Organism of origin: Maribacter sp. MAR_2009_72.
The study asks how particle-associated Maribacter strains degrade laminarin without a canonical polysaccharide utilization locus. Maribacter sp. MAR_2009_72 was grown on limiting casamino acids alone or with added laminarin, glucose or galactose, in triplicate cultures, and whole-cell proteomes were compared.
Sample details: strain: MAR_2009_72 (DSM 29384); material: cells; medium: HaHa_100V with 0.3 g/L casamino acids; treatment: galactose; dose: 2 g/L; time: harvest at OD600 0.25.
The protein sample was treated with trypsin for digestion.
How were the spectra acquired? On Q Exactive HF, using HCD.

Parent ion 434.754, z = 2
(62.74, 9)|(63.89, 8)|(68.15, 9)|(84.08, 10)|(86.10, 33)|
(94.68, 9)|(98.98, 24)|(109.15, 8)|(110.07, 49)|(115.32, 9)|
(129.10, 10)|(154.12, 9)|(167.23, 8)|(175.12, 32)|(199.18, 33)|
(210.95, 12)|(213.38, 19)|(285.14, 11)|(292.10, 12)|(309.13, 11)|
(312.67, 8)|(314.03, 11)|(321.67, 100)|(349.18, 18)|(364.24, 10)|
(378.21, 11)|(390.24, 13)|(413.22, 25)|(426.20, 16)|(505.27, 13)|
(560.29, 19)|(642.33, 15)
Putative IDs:
1) LIHDSKR 0.99
Molecular formula: C37H65N13O11; Share of listed intensity explained: 56%; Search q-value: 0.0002; Measured neutral mass: 867.493 Da; Stretches of unproven order: S5-K6
Fragment ions:
175.12  y1
390.24  y3
505.27  y4
642.33  y5
321.67  y5^2
378.21  y6^2
364.24  b3
312.67  y5-18^2
199.18  a2
84.08  imm. K-17
86.10  imm. L/I
110.07  imm. H